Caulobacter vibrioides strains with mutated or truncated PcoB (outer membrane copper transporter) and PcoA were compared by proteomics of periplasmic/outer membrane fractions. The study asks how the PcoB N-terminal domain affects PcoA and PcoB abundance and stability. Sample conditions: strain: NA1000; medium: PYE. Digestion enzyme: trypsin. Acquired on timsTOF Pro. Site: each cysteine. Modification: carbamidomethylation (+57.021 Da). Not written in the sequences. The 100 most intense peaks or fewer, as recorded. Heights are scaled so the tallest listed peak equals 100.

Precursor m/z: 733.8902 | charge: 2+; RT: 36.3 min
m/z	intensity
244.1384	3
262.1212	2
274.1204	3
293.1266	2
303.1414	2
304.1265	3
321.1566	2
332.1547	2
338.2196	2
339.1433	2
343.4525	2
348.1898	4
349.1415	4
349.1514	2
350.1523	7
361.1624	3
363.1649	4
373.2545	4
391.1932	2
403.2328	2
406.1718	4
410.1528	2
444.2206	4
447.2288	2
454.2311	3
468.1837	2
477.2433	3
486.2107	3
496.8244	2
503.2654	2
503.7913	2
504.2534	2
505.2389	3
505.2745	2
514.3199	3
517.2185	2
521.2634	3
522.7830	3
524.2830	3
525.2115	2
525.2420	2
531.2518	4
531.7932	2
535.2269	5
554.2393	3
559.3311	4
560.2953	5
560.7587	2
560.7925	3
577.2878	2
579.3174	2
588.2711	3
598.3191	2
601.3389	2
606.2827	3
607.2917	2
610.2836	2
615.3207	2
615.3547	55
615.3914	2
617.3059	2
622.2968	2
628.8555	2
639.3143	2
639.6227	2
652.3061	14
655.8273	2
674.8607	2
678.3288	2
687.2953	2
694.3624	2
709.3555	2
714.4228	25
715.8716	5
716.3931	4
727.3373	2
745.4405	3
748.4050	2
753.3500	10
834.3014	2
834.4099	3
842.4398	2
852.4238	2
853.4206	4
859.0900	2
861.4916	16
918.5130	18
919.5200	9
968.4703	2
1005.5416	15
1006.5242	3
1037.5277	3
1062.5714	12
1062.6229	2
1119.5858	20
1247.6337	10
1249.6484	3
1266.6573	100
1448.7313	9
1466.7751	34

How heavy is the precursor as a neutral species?
Take the m/z, subtract 1.00728, multiply what remains by 2, and you get 1465.766 Da.

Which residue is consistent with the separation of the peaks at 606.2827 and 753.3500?
Subtraction gives 147.0673, which matches the residue mass of phenylalanine (F) (147.0684).

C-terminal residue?
Arginine, R.

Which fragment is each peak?
373.2545 y3
615.3547 y6
714.4228 y7
861.4916 y8
918.5130 y9
1005.5416 y10
1062.5714 y11
531.7932 y11^2
1119.5858 y12
560.2953 y12^2
1266.6573 y13
348.1898 b3
606.2827 b7
753.3500 b8
852.4238 b9
522.7830 y11-H2O^2
444.2206 b5-H2O
531.2518 b6-H2O
588.2711 b7-H2O
834.4099 b9-H2O
1466.7751 precursor
349.1514 int(FGGS)
391.1932 int(SGFV)
560.7925 y12^2 13C
607.2917 b7 13C
919.5200 y9 13C

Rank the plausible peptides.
{"TVFGGSGFVGGQVVR": "confident"}

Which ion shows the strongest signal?
Peak at m/z 1266.6573, assigned y13: the last 13 residues (FGGSGFVGGQVVR), charge 1+.

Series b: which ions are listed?
b3, b7, b8 and b9.

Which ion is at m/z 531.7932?
Peak m/z 531.7932 -> y11^2: the last 11 residues (GSGFVGGQVVR), charge 2+.